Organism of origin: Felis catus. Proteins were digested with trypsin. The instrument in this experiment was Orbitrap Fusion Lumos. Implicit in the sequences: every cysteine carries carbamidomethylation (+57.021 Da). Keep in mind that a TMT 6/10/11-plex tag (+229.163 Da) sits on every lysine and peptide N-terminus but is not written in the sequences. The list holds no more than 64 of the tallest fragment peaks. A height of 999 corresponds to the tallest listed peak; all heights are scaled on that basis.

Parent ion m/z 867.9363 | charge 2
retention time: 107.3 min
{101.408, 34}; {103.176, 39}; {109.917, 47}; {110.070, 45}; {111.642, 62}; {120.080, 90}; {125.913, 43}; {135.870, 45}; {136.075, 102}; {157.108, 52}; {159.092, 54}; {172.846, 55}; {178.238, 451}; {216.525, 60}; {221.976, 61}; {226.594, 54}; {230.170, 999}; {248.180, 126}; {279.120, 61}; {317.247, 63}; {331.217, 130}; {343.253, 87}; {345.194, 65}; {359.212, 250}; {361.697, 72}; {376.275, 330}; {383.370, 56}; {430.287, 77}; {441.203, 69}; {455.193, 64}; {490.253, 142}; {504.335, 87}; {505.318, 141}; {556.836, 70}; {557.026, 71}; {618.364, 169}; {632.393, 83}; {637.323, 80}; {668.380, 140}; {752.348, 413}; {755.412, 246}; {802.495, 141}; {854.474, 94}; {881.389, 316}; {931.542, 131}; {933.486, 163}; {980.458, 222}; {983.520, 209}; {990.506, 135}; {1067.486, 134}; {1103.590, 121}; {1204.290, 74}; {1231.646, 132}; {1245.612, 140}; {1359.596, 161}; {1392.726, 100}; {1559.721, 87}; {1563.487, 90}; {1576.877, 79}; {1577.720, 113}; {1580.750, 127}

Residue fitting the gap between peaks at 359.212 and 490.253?
Measured gap 131.041 versus residue mass 131.040: a match to methionine (M).

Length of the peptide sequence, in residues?
10 residues long.

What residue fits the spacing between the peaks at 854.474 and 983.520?
Measured gap 129.046 versus residue mass 129.043: a match to glutamate (E).

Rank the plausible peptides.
{"EMFDEVSYEK": 0.99}

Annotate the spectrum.
230.170 [intact tag], 752.348 [b4], 376.275 [y1], 881.389 [b5], 359.212 [b1], 755.412 [y4], 980.458 [b6], 983.520 [y6], 1359.596 [b9], 490.253 [b2], 505.318 [y2], 668.380 [y3], 1245.612 [y8], 1067.486 [b7], 331.217 [a1], 136.075 [Imm-Y], 854.474 [y5], 120.080 [Imm-F], 637.323 [b3]
Another precursor seems to contribute: LSSTWEGIQAGK, charge 2, m/z 867.99; its peaks: 430.287 [b2], 504.335 [y3], 618.364 [b4], 632.393 [y4], 802.495 [y6], 931.542 [y7], 933.486 [b6], 990.506 [b7], 1103.590 [b8], 1231.646 [b9], 1392.726 [y11]